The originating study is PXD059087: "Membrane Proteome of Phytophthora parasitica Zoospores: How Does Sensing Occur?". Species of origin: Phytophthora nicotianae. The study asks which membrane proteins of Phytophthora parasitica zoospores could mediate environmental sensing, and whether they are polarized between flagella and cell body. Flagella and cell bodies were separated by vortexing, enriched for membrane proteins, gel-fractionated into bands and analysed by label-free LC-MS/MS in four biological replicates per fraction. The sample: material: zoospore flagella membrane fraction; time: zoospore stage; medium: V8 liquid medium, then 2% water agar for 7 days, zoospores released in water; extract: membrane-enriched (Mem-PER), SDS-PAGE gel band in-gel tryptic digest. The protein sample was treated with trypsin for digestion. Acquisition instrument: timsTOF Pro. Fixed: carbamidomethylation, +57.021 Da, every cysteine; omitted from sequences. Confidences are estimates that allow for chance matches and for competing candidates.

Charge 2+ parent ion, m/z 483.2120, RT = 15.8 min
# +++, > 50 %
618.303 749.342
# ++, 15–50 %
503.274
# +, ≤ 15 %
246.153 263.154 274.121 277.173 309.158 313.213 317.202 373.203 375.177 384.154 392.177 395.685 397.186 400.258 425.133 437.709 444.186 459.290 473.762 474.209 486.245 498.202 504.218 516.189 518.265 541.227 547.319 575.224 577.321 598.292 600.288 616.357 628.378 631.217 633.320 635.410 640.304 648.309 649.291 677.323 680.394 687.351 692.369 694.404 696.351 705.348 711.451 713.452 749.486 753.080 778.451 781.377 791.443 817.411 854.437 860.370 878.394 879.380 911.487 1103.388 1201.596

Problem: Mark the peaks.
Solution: 246.15 (y2 +AR) | 503.27 (y4 +WA) | 618.30 (y5 +D) | 749.34 (y6 +M) | 375.18 (y6++) | 878.39 (y7 +E) | 486.25 (y4-NH3) | 600.29 (y5-H2O) | 860.37 (y7-H2O) | 631.22 (b5-H2O) | 474.21 (parent-H2O++)

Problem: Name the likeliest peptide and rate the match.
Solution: SEMDWAAR
Posterior probability: 99%

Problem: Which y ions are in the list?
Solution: y2, y4, y5, y6 and y7.

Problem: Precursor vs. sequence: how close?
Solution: Since the calculated m/z is 483.2109, the error works out to +2.3 ppm.

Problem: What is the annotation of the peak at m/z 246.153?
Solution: The peak at m/z 246.153 belongs to y2, i.e. the last 2 residues (AR), charge 1+.

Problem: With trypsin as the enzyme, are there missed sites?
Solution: No.